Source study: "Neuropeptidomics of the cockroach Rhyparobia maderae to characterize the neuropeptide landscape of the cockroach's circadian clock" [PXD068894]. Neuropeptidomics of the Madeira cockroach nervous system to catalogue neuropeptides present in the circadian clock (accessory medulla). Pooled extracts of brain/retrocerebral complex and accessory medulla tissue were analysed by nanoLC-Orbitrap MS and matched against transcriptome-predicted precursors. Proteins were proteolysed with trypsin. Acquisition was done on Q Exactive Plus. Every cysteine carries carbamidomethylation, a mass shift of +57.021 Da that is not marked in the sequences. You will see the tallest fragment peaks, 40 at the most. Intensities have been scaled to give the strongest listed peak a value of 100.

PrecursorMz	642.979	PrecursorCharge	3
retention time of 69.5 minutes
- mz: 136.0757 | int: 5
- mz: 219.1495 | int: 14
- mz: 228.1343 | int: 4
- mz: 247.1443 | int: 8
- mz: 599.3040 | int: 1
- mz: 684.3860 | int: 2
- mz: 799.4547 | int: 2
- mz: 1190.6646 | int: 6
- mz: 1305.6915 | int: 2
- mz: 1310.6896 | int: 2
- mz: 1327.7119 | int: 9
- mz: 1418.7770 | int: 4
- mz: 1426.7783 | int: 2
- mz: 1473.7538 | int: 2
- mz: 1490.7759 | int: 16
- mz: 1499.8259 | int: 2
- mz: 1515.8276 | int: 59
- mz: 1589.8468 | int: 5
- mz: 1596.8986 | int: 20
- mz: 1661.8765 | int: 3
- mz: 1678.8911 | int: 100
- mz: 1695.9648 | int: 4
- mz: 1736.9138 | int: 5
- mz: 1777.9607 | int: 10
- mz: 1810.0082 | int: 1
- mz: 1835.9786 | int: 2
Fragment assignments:
136.0757	immonium Y
First choice: M[+15.9949]HGDLMYLFVITAEDR, less likely, 30% or MHGDLM[+15.9949]YLFVITAEDR, less likely, 25%
Precursor neutral mass: 1925.915 Da